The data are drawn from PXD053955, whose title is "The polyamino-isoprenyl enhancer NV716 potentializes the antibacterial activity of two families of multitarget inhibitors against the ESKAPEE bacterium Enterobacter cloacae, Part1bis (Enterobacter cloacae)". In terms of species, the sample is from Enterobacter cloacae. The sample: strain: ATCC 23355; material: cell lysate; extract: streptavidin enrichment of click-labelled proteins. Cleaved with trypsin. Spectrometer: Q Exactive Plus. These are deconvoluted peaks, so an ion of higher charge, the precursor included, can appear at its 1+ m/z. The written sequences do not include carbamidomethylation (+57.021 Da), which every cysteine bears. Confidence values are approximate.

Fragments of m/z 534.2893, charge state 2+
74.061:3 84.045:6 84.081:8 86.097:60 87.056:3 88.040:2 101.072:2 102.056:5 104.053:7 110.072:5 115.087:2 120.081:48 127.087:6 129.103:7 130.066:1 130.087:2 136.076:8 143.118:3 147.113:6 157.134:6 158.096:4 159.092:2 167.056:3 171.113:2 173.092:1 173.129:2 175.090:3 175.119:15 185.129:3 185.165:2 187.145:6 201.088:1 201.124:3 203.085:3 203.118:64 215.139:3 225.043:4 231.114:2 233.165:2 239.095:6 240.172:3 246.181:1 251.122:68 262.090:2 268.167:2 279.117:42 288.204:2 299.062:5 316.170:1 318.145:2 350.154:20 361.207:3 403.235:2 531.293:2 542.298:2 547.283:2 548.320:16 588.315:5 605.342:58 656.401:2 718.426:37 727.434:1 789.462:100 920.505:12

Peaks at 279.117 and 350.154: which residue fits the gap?
The two peaks differ by 71.037; this matches alanine (A), residue mass 71.037.

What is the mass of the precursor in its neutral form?
Subtract 1.00728 from the m/z and multiply the result by 2: 1066.564 Da.

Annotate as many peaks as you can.
175.119 = y1, 288.204 = y2, 548.320 = y4, 605.342 = y5, 718.426 = y6, 789.462 = y7, 920.505 = y8, 279.117 = b2, 350.154 = b3, 531.293 = y4-NH3, 588.315 = y5-NH3, 251.122 = a2, 143.118 = int. LG-CO, 157.134 = int. AL-CO, 171.113 = int. LG, 175.090 = int. MA-CO, 185.129 = int. AL, 203.085 = int. MA, 268.167 = int. LGP, 316.170 = int. MAL, 318.145 = int. GPY, 86.097 = imm L/I, 104.053 = imm M, 120.081 = imm F, 136.076 = imm Y

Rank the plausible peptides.
FMALGPYIR
Chance of being right: 99%
Runners-up: none found

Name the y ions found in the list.
y1, y2, y4, y5, y6, y7 and y8.

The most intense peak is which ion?
m/z 789.462 is due to y7, that is, the last 7 residues (ALGPYIR), charge 1+.